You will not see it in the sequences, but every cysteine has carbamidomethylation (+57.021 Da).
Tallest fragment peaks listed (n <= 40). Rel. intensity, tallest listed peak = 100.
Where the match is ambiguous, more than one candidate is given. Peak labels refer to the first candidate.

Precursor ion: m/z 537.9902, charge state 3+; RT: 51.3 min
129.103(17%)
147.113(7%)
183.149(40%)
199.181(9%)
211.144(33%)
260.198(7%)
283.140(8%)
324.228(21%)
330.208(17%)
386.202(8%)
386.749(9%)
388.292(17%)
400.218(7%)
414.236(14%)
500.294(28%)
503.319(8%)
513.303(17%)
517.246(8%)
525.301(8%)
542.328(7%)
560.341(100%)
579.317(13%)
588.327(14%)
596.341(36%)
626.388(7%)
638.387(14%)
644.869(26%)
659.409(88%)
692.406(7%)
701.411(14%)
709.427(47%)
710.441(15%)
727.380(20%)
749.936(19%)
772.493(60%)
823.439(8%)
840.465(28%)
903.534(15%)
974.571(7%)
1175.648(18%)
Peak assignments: 129.10: y1-H2O, 147.11: y1, 183.15: a2, 211.14: b2, 260.20: y2, 324.23: b3, 330.21: y6 2+, 386.20: int ISNA, 386.75: y7 2+, 388.29: y3, 400.22: int VGDK, 414.24: int GDKL, 500.29: y14 3+, 503.32: y4, 525.30: int PIISN, 542.33: y5-H2O, 560.34: y5, 579.32: y11-H2O 2+, 588.33: y11 2+, 596.34: int PIISNA, 638.39: b6, 644.87: y12 2+, 659.41: y6, 701.41: y13 2+, 709.43: b7, 749.94: y14 2+, 772.49: y7, 823.44: b8-NH3, 840.47: b8, 903.53: y8, 974.57: y9, 1175.65: y11
Candidates:
1. IPIISNAMLVGDKLK: 99%
Chemical formula: C73H130N18O20S
Mass error: +3.6 ppm
Backbone bonds with an ion: 13 of 14
Protein match: Long-chain-fatty-acid--CoA ligase ACSBG2 (ACSBG2, Q5FVE4)
Residues the ladder does not order: S5-N6

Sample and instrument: Sample origin: Homo sapiens. Digested with trypsin. Which fragmentation method? HCD.